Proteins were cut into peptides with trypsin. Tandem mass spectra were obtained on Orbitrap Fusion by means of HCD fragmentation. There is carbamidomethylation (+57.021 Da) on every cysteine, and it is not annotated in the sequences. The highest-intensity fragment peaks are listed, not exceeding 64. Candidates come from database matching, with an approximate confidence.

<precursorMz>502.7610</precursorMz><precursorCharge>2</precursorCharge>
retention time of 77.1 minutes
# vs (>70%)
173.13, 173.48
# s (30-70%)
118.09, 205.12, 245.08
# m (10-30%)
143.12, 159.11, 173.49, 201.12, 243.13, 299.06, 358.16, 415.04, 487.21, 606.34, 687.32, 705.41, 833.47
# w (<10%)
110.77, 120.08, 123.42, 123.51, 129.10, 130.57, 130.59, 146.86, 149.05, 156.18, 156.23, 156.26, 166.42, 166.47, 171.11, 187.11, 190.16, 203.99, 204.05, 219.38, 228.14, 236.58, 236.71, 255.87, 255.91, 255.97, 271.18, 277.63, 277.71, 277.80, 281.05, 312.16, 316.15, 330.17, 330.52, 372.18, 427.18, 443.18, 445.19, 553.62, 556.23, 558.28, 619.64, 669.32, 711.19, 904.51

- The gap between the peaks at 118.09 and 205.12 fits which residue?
  The distance between the peaks is 87.03, which fits the residue mass of serine (S), 87.03.

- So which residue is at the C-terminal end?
  V (valine).

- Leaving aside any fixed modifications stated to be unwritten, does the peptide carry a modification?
  No.

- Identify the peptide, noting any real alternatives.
  SIDELELSV 0.99

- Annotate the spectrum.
  118.09 y1
173.13 a2
187.11 y2-H2O
201.12 b2
205.12 y2
312.16 internal ELS-H2O
316.15 b3
330.17 internal ELS
358.16 internal IDE
372.18 internal ELE
427.18 b4-H2O
445.19 b4
487.21 internal DELE
558.28 b5
669.32 b6-H2O
687.32 b6

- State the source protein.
  DNA-directed RNA polymerase subunit alpha (rpoA, Q72CF4), residues 267 to 275.

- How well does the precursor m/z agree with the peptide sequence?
  We calculate m/z 502.7610, so the error is +0.1 ppm.

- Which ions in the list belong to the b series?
  b2, b3, b4, b5 and b6.